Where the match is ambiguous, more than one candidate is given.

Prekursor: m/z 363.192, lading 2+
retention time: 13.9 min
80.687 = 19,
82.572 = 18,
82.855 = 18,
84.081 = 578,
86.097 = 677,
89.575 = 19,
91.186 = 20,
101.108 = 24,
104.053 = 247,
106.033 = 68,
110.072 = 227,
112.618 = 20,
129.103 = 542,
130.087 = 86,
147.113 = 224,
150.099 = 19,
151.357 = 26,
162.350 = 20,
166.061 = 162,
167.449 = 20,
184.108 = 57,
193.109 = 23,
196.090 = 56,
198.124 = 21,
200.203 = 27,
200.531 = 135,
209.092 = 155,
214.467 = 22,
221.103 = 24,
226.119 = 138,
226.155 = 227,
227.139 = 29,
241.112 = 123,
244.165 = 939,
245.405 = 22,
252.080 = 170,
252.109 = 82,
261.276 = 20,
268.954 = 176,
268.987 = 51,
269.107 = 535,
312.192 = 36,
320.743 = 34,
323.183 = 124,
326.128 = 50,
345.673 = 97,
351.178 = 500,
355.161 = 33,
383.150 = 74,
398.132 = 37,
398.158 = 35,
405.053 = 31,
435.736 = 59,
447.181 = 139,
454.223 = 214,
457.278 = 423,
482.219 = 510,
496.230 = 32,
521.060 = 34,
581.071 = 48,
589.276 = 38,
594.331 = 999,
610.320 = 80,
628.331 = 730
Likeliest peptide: MHGGVPK
How sure: high
PTMs: none | Calculated mass: 724.3690 Da | Share of listed intensity explained: 64% | Bond coverage: 6 of 6 | Precursor neutral mass: 724.369 Da | Residues the ladder does not order: none
Peak identities: 84.081 immonium K-NH3, 101.108 immonium K, 104.053 immonium M, 110.072 immonium H, 129.103 y1-H2O, 130.087 y1-NH3, 147.113 y1, 226.155 y2-H2O, 227.139 y2-NH3, 241.112 a2, 244.165 y2, 252.109 int HGG, 269.107 b2, 326.128 b3, 351.178 int HGGV, 383.150 b4, 454.223 a5, 457.278 y5, 482.219 b5, 594.331 y6

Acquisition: Sample conditions: organism: Treponema phagedenis; material: cell pellet. Digestion was done with trypsin. MS instrument: Q Exactive.